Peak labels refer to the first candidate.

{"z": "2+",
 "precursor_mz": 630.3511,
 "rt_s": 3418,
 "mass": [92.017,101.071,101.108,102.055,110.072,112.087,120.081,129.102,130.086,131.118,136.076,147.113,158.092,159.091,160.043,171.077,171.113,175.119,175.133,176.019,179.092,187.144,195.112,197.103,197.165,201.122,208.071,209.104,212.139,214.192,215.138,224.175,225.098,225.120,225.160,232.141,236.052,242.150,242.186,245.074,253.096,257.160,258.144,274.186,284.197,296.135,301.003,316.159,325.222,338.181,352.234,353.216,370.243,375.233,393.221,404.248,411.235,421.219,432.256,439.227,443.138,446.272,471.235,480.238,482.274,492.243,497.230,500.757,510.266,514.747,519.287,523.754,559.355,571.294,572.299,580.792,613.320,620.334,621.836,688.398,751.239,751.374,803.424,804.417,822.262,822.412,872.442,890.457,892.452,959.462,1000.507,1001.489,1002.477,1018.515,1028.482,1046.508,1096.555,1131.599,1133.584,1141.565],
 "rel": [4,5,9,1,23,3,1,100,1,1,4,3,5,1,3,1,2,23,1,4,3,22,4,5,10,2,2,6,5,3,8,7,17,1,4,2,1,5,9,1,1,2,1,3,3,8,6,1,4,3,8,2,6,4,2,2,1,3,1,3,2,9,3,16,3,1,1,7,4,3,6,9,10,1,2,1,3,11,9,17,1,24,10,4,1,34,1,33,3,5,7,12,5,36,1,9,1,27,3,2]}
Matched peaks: y9 (1018.52), y8 (890.46), y10 (1131.60), y1 (175.12), y6 (688.40), y9-NH3 (1001.49), y5 (559.36), y7 (803.42), precursor-NH3^2+ (621.84), y4 (446.27), a1 (101.11), b2 (242.19), b3-H2O (352.23), b2-H2O (224.18), y9-H2O (1000.51), y9-H2O^2+ (500.76), b3 (370.24), Q immonium (101.07), y1-NH3 (158.09), y3 (375.23), b2-NH3 (225.16), a2 (214.19), y2 (274.19), R-NH3 immonium (112.09), b5 (572.30), b3-NH3 (353.22), y2-NH3 (257.16), E immonium (102.06), y8-H2O (872.44)
Putative peptide: KLQSDELATVR
Estimated probability: 0.99
Molecular formula: C53H94N16O19; Monoisotopic mass: 1258.6881 Da; Matched intensity: 38%; Measured neutral mass: 1258.688 Da; Stretches of unproven order: none

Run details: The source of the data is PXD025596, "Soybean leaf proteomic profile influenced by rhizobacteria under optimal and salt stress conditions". Taxon: Glycine max. The sample: material: leaf; setting: growth chamber, vermiculite; time: 28 days after planting. Proteolytic enzyme: trypsin. The instrument was Q Exactive HF.